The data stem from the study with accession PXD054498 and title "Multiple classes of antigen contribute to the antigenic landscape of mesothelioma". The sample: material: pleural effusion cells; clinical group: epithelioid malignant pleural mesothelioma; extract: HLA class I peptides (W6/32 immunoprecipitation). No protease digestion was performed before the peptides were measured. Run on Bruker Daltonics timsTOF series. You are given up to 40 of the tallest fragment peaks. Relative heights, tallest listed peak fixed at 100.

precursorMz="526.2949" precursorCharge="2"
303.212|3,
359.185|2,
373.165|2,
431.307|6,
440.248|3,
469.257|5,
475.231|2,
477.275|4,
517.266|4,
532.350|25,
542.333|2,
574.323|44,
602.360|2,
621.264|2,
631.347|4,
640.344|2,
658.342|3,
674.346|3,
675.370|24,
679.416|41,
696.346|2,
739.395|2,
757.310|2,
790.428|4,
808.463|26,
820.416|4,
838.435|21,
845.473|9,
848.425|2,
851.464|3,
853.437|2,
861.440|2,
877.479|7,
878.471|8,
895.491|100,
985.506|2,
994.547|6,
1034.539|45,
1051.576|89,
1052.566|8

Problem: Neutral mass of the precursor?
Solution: Result 1050.575 Da; calc: (m/z − 1.00728) × 2.

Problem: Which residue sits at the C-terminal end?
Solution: That is arginine (R).

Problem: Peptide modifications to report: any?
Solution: No modification to report.

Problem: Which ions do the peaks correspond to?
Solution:
| m/z | ion |
|---|---|
| 895.491 | y7 |
| 1051.576 | parent |
| 679.416 | y5 |
| 808.463 | y6 |
| 532.350 | y4 |
| 878.471 | y7-NH3 |
| 1052.566 | parent iso1 |
| 877.479 | b8 |
| 431.307 | y3 |
| 994.547 | y8 |
| 790.428 | y6-H2O |
| 303.212 | y2 |
| 621.264 | b6 |
| 373.165 | b4 |

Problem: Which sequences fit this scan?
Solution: GVSEFTKKR - confident
Probably mixed in: DVYTPKSSR, 2+, precursor 526.77. Ions: y4 477.275, y5 574.323, y6 675.370, y7 838.435